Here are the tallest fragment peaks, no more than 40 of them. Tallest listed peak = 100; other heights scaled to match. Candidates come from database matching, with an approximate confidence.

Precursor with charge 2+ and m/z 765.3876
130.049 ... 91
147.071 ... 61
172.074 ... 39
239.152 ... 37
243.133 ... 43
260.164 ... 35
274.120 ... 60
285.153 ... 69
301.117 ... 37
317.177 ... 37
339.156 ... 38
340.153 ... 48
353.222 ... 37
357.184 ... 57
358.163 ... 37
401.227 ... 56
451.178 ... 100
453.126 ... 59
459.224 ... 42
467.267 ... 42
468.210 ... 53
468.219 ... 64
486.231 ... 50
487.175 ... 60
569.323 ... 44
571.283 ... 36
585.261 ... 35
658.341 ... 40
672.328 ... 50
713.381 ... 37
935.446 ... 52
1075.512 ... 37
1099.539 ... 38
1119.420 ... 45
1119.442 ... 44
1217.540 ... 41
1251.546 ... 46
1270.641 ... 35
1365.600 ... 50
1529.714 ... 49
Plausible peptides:
* QDLELSWNLNGLQ (prob. 0.99)
PTMs: none
Chemical formula: C67H104N18O23
Monoisotopic mass: 1528.7522 Da
Error: +5.5 ppm
Backbone bonds with an ion: 7 of 12
Protein: Low affinity immunoglobulin epsilon Fc receptor (FCER2, P06734)
Location: 105-117
Measured neutral mass: 1528.761 Da
Ion assignments:
130.049 y1-NH3
147.071 y1
243.133 y2-NH3
260.164 y2
285.153 int LNG
317.177 y3
339.156 b3-H2O
340.153 b3-NH3
357.184 b3
358.163 int DLE
468.210 b4-H2O
486.231 b4
658.341 y6
1099.539 b9
1270.641 b11

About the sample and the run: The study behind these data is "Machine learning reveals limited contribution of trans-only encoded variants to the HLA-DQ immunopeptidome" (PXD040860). The origin of the sample is Homo sapiens. Protease treatment was omitted before the peptides were measured. MS/MS acquired on TripleTOF 5600.